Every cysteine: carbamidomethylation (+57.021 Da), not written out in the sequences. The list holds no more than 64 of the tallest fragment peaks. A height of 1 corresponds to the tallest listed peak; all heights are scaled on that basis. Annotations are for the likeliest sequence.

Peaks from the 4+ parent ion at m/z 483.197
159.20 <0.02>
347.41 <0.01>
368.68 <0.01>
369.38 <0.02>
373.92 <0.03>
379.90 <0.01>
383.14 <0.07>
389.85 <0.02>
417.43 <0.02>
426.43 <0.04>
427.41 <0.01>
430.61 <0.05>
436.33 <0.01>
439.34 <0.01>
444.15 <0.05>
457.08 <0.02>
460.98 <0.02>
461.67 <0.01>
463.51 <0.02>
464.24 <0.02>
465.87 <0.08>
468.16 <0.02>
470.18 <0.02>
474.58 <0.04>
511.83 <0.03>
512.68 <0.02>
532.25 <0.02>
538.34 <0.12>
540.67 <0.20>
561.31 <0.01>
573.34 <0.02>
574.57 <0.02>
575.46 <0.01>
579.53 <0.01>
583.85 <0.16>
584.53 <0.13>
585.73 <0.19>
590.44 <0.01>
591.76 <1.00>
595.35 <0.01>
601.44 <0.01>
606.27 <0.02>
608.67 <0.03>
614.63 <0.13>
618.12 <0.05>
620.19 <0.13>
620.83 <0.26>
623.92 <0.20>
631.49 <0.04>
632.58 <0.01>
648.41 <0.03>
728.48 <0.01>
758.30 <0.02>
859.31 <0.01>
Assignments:
573.34 y4
511.83 y8^2
540.67 y9^2 +G
583.85 y10^2 +S
648.41 y11^2 +E
538.34 y13^3 +RC
159.20 b2 +AS
618.12 b5-17
Top candidate: ASCRCESGYTGQHCEK [almost certain]
Formula: C74H116N26O29S3
Calculated monoisotopic mass: 1928.7564 Da
Intensity explained: 18%
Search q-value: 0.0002
Observed mass: 1928.759 Da

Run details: Experimental condition: run type: standard; material: synthetic tryptic peptide pool. For these measurements the instrument was Orbitrap Fusion ETD and fragmentation was done by CID. Fragment masses are of low resolution, good to about 0.5 m/z. Source: synthetic peptides.